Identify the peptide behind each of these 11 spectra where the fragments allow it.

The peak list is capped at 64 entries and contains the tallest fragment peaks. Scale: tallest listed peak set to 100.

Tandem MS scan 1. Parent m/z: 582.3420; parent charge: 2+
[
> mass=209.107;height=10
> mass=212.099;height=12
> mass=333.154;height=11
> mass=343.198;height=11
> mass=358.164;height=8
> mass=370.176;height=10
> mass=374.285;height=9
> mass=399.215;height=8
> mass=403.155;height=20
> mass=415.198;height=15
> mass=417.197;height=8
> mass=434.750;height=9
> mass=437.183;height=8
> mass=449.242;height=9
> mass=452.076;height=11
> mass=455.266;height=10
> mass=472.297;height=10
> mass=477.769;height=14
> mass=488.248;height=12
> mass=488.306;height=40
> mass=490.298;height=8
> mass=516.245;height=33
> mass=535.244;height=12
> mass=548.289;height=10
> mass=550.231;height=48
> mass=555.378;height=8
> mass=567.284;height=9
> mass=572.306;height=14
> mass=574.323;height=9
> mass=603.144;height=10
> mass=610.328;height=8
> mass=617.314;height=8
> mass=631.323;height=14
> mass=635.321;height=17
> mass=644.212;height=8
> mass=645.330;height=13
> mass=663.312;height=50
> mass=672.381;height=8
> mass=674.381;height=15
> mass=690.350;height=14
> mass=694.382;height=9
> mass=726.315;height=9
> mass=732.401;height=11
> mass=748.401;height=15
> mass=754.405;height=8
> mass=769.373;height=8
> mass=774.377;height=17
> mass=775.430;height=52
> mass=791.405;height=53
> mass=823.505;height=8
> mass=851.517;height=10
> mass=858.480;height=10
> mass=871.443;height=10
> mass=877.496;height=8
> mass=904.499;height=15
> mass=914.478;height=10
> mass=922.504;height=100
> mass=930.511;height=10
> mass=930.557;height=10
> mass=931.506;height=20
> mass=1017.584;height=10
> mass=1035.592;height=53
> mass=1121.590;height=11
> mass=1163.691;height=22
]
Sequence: KLFTWDILK
Certainty: 0.99
Elemental formula: C58H90N12O13
Backbone bonds with an ion: 8 of 8
Ion assignments: 415.198 int(WDI); 472.297 b4-H2O; 488.306 y4; 490.298 b4; 516.245 int(TWDI); 550.231 int(FTWD); 674.381 y5; 774.377 b6-NH3; 775.430 y6; 791.405 b6; 904.499 b7; 922.504 y7; 1017.584 b8; 1035.592 y8

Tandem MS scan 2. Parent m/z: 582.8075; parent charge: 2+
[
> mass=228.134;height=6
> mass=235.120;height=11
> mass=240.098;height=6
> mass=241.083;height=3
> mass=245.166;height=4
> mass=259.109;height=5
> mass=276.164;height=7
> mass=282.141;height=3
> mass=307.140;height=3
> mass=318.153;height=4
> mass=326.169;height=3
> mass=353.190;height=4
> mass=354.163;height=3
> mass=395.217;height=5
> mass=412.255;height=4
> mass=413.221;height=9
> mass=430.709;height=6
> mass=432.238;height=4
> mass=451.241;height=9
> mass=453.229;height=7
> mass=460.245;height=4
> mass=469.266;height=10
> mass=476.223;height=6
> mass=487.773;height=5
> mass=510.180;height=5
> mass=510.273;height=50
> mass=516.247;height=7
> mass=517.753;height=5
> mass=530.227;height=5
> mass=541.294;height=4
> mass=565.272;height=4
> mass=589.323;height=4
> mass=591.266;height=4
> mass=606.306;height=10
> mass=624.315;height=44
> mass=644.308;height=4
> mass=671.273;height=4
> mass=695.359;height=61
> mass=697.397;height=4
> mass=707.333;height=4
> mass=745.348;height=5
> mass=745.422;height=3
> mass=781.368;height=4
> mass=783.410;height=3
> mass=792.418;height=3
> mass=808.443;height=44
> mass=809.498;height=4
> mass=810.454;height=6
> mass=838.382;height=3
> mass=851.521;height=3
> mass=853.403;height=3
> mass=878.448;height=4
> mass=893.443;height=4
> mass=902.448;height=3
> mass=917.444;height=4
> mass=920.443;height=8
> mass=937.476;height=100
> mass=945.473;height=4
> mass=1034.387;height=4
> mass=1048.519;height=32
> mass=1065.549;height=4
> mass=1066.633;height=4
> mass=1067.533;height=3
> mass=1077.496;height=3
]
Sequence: VQELANPHTR
Certainty: 0.99
Elemental formula: C49H81N17O16
Backbone bonds with an ion: 8 of 9
Ion assignments: 228.134 b2; 276.164 y2; 395.217 y3-H2O; 413.221 y3; 453.229 b4-NH3; 460.245 y8-H2O^2; 510.273 y4; 541.294 b5; 606.306 y5-H2O; 624.315 y5; 695.359 y6; 808.443 y7; 920.443 y8-NH3; 937.476 y8; 1048.519 y9-NH3; 1065.549 y9

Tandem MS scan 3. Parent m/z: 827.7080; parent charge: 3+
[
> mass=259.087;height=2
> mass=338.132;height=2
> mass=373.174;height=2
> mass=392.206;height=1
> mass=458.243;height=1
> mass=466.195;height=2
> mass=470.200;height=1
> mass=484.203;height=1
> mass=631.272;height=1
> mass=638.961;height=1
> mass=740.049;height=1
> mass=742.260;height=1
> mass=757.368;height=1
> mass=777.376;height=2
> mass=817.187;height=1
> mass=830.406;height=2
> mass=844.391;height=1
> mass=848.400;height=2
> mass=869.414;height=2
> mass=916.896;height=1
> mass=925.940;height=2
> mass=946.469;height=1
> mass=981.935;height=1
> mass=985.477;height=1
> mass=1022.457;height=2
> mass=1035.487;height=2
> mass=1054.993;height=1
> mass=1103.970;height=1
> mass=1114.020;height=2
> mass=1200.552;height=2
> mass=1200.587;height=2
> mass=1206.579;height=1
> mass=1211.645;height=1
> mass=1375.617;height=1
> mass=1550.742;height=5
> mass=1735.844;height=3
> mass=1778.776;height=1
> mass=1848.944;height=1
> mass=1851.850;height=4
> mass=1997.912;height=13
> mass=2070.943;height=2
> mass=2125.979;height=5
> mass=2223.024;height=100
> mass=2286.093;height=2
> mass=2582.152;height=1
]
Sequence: EEPGAFDWSVYSQHAC(+57.02)LIEDK
Certainty: 0.90
Elemental formula: C110H157N27O37S
Backbone bonds with an ion: 8 of 20
Ion assignments: 259.087 b2; 338.132 b3-H2O; 373.174 y3-H2O; 458.243 int(AC(+57.02)LI); 466.195 b5-H2O; 484.203 b5; 631.272 b6; 777.376 y6; 830.406 y7-H2O; 925.940 y15^2; 985.477 y8; 1054.993 y18-NH3^2; 1200.552 y10; 1735.844 y14; 1997.912 y16; 2125.979 y18; 2223.024 y19

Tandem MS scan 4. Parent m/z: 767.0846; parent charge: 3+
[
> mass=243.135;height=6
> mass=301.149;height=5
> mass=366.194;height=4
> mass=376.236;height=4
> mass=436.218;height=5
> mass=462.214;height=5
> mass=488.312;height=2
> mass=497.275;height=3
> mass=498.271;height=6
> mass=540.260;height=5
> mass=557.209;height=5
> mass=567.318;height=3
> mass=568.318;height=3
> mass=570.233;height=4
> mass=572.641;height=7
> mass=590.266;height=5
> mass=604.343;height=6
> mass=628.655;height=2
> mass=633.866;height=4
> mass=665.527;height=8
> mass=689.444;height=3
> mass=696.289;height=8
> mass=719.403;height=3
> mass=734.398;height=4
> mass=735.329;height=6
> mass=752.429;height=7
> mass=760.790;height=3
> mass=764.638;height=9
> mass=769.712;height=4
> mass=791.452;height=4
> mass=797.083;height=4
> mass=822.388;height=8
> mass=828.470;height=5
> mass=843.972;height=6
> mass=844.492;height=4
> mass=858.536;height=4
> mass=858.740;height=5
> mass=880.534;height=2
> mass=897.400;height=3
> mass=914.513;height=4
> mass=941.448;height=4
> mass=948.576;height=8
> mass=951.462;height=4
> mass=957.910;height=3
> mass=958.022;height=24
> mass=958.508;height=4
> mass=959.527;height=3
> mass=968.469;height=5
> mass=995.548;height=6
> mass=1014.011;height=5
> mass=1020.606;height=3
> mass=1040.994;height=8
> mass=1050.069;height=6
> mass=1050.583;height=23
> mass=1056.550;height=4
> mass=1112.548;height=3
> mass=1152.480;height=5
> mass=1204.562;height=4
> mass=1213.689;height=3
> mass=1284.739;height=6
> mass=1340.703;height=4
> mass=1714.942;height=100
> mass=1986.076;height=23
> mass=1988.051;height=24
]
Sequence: AELASIPDAFHQAFLTVLLSR
Certainty: 0.90
Elemental formula: C106H167N27O30
Backbone bonds with an ion: 8 of 20
Ion assignments: 488.312 y4; 567.318 b6-H2O; 633.866 y11-H2O^2; 914.513 y16^2; 948.576 y8; 958.022 y17^2; 1050.069 y19^2; 1284.739 y11; 1714.942 y15; 1986.076 y18

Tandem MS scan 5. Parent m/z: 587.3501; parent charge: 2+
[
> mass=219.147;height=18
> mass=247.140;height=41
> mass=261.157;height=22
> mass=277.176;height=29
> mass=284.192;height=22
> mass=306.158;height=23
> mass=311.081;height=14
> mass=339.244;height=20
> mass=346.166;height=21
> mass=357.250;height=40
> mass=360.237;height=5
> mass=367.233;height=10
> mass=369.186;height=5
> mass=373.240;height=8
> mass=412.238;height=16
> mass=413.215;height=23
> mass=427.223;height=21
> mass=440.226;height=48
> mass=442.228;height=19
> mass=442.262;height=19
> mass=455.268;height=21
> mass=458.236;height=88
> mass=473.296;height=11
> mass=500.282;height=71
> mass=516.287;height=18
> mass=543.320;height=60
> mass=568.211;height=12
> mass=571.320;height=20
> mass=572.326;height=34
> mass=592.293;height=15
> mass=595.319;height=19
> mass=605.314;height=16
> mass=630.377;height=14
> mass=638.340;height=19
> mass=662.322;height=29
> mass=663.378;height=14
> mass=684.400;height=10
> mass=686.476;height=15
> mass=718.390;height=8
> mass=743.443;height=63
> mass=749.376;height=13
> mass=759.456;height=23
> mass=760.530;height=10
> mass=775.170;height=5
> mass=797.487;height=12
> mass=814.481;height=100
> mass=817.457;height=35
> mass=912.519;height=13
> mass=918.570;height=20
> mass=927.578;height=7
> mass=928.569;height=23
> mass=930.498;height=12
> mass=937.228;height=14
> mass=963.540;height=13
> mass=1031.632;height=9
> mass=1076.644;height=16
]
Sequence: VFIALSWIPK
Certainty: 0.95
Elemental formula: C60H92N12O12
Backbone bonds with an ion: 5 of 9
Ion assignments: 219.147 a2; 247.140 b2; 357.250 y3; 458.236 int(ALSW); 500.282 int(LSWI); 543.320 y4; 743.443 y6; 814.481 y7; 817.457 b7; 912.519 b8-H2O; 927.578 y8

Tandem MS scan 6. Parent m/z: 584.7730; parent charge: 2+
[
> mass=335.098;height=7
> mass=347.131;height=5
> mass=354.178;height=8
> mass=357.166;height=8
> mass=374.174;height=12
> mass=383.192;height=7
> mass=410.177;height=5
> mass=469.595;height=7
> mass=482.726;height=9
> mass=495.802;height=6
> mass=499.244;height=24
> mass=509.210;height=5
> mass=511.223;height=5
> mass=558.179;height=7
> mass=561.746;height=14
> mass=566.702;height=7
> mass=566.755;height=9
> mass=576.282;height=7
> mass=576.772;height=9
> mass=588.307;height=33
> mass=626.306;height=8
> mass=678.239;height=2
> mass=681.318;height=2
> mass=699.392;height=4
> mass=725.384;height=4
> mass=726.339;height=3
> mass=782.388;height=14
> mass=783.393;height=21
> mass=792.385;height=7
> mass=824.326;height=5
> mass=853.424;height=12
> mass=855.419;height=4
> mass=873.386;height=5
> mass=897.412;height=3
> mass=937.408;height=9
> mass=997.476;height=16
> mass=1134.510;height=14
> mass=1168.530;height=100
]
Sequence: GNSGAGHNEIGR
Certainty: 0.99
Elemental formula: C45H73N19O18
Backbone bonds with an ion: 6 of 11
Ion assignments: 354.178 y6-H2O^2; 499.244 y10^2; 588.307 y5; 782.388 y7; 824.326 b9; 853.424 y8; 937.408 b10; 997.476 y10

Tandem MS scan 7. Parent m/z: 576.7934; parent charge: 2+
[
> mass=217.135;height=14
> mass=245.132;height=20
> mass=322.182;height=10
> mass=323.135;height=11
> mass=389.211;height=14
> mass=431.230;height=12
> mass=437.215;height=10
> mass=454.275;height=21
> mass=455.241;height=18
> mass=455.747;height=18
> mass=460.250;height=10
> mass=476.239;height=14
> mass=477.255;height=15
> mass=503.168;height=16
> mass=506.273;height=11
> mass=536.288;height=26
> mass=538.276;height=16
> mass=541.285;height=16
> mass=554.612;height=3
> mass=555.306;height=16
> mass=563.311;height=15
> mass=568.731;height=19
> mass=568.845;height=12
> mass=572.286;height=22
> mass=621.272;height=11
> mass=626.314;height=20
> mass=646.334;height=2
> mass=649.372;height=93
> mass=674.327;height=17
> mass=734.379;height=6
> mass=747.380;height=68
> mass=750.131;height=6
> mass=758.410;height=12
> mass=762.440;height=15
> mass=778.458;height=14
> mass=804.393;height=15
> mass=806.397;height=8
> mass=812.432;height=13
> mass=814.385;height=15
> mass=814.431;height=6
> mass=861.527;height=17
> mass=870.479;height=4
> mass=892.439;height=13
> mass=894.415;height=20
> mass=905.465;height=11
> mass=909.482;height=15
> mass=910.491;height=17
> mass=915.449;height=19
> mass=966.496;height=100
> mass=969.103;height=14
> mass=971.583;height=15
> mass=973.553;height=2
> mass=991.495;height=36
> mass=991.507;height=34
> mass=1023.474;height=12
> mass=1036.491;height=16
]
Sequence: WGPYLVDFR
Certainty: 0.99
Elemental formula: C57H77N13O13
Backbone bonds with an ion: 7 of 8
Ion assignments: 322.182 y2; 431.230 int(GPYL); 437.215 y3; 455.241 y7^2; 536.288 y4; 649.372 y5; 812.432 y6; 892.439 y7-NH3; 909.482 y7; 910.491 y7 13C; 966.496 y8

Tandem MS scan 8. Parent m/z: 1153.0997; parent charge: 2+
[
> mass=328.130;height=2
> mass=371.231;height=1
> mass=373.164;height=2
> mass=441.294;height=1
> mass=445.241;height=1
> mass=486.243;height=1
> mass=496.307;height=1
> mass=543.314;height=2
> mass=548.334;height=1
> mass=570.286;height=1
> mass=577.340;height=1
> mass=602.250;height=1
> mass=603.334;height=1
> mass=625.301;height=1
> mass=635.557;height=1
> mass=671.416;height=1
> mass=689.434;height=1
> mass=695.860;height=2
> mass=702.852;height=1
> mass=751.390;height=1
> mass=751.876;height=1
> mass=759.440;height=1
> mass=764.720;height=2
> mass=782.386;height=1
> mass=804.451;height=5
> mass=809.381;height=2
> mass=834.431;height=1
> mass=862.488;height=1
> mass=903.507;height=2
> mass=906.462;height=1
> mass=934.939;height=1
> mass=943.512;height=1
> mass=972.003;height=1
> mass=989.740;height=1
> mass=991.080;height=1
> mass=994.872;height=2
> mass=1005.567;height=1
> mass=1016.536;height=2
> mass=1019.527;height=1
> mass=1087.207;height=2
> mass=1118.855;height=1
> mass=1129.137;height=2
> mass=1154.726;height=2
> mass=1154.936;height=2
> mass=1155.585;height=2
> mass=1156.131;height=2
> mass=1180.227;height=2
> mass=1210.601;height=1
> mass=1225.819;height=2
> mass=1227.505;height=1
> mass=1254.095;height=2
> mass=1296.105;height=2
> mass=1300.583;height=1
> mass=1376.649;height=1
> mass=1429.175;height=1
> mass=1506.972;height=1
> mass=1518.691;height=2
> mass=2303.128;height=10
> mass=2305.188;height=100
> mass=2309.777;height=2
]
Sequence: YVTVLLDPHSYDTVVWELR
Certainty: 0.60
Ion assignments: 445.241 b4-H2O; 603.334 y4; 671.416 b6-H2O; 689.434 b6; 702.852 y11^2; 751.390 y12^2; 804.451 b7

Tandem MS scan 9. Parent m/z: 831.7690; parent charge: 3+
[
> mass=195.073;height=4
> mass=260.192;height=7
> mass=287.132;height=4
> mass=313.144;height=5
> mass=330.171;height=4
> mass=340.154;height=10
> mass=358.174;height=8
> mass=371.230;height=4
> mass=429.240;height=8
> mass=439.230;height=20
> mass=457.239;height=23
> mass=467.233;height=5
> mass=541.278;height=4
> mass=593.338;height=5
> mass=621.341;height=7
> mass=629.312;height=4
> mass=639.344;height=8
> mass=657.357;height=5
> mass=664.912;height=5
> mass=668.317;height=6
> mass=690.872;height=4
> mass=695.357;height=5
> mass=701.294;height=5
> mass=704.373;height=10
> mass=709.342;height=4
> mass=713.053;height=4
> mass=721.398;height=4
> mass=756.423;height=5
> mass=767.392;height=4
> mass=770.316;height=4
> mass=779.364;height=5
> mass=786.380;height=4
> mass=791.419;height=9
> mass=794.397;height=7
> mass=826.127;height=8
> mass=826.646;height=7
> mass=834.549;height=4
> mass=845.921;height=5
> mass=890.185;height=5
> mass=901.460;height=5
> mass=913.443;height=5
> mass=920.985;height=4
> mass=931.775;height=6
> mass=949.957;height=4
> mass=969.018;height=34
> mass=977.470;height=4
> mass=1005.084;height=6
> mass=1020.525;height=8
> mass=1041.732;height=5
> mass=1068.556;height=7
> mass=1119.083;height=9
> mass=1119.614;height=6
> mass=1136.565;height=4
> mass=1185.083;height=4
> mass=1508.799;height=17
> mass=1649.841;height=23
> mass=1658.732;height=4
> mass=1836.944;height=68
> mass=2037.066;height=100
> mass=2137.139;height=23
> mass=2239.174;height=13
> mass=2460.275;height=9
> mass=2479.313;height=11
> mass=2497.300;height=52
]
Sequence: AGQTVTVWAAGAGATHSPPSTLVWK
Certainty: 0.90
Elemental formula: C113H173N31O33
Backbone bonds with an ion: 6 of 24
Ion assignments: 358.174 b4; 439.230 b5-H2O; 457.239 b5; 639.344 b7-H2O; 657.357 b7; 690.872 y13^2; 1068.556 y21^2; 1119.083 y22^2; 1508.799 y15; 1836.944 y18; 2037.066 y20

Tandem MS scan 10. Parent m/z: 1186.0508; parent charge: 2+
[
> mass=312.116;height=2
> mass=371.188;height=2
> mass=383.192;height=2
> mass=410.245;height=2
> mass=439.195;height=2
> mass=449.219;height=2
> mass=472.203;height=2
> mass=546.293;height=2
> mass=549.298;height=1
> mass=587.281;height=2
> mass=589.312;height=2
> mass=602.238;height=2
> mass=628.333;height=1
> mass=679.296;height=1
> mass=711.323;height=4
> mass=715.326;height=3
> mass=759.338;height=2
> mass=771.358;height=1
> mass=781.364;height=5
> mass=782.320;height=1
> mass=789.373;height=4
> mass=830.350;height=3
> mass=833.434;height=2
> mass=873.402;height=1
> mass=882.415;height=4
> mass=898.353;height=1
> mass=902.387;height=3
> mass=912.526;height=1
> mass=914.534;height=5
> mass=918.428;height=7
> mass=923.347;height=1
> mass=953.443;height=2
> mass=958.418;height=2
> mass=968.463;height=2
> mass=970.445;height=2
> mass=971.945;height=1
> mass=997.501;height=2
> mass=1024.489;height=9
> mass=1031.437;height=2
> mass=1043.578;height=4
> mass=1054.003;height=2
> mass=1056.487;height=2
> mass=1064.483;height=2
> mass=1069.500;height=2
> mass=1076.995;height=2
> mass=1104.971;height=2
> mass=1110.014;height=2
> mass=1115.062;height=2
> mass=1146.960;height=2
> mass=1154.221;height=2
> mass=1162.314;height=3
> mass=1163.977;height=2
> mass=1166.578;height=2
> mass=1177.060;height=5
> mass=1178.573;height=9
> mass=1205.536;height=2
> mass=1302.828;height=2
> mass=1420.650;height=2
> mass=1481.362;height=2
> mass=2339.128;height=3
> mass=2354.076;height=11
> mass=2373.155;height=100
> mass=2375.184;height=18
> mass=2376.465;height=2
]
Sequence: AFVEVNEEGTEAAAATAGM(+15.99)MTVR
Certainty: 0.45
Next best: AFVEVNEEGTEAAAATAGMM(+15.99)TVR 0.40
Localization is not certain.
Ion assignments (first sequence): 546.293 b5; 589.312 y5-CH4SO; 771.358 b7-H2O; 781.364 y7; 789.373 b7; 882.415 y8; 918.428 b8; 953.443 y9; 958.418 b9-NH3; 1024.489 y10; 1076.995 y21^2; 1166.578 y12; 1177.060 p-H2O^2; 1205.536 b11

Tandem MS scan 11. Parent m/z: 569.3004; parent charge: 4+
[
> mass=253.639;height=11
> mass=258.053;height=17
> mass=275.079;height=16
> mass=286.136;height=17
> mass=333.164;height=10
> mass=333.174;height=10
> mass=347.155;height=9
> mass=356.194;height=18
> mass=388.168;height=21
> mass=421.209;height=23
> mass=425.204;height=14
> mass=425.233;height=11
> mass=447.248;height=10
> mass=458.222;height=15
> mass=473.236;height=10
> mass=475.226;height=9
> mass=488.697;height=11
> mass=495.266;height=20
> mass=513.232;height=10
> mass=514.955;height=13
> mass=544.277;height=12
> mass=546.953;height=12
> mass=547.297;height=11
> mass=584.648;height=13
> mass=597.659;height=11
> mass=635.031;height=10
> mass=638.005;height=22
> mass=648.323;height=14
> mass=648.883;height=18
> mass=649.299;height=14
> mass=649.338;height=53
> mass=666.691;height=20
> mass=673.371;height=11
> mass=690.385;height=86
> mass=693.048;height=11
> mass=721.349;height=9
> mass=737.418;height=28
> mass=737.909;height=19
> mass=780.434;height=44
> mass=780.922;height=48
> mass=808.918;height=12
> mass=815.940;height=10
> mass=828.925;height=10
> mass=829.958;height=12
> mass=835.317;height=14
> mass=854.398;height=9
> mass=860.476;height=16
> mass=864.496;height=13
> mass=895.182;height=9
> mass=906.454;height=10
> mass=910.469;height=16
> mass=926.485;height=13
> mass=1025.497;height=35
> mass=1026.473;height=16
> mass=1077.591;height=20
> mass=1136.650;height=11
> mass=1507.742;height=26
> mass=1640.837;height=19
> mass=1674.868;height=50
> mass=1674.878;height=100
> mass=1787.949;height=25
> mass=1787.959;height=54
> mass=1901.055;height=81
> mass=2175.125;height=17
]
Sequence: VC(+57.02)NLIDSGTKEGASILLDGRR
Certainty: 0.90
Elemental formula: C94H164N30O33S
Backbone bonds with an ion: 5 of 20
Ion assignments: 388.168 int(C(+57.02)NL); 648.883 y12-H2O^2; 780.434 y15^2; 1640.837 b16-H2O; 1674.878 y16; 1787.959 y17; 1901.055 y18; 2175.125 y20

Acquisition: The sample material stems from Mus musculus. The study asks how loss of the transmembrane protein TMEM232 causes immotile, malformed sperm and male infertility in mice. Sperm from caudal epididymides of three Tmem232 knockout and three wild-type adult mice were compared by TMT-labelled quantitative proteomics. The protease used was trypsin. Instrument of acquisition: timsTOF Pro. Fragment m/z values are singly charged equivalents where a charge could be assigned, and as recorded otherwise.